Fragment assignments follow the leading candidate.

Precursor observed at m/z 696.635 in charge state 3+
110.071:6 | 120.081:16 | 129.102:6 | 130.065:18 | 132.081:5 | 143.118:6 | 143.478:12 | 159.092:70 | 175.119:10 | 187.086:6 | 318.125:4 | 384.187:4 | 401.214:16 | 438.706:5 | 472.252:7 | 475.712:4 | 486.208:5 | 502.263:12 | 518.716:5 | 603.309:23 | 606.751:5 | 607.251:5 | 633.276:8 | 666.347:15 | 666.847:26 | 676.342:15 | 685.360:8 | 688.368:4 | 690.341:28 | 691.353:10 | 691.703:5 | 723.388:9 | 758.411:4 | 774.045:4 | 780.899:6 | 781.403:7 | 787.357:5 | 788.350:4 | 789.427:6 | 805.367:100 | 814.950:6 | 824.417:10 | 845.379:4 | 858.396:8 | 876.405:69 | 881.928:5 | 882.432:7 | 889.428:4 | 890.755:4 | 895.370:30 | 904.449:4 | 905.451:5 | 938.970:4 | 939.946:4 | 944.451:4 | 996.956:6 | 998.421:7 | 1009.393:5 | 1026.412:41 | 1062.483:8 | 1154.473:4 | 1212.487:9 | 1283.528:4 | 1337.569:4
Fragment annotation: imm. H = 110.07, imm. F = 120.08, imm. W = 159.09, y1+ = 175.12, internal-MW = 318.13, y3-NH3+ = 384.19, y3+ = 401.21, y8++ = 438.71, b4+ = 486.21, y4+ = 502.26, y5+ = 603.31, b9++ = 606.75, b9++ isotope = 607.25, b5+ = 633.28, y6+ = 690.34, y7-H2O+ = 787.36, y7+ = 805.37, y8-H2O+ = 858.40, y8+ = 876.41, b7+ = 895.37, a8+ = 998.42, b8-NH3+ = 1009.39, b8+ = 1026.41, y9+ = 1062.48, b9+ = 1212.49, b10+ = 1283.53
Candidate peptides:
1. SFHNFFDMWAN[Deamidated]STTPER, 0.99
Theoretical neutral mass: 2086.8843 Da; Cleavages seen: 11 of 16; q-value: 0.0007; Protein match: Condensin complex subunit capg-1 (capg-1, G5EFJ4)

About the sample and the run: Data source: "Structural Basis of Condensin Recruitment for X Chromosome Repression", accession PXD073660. The origin of the sample is Caenorhabditis elegans. The sample was digested using trypsin. Tandem mass spectra were obtained on Orbitrap Ascend.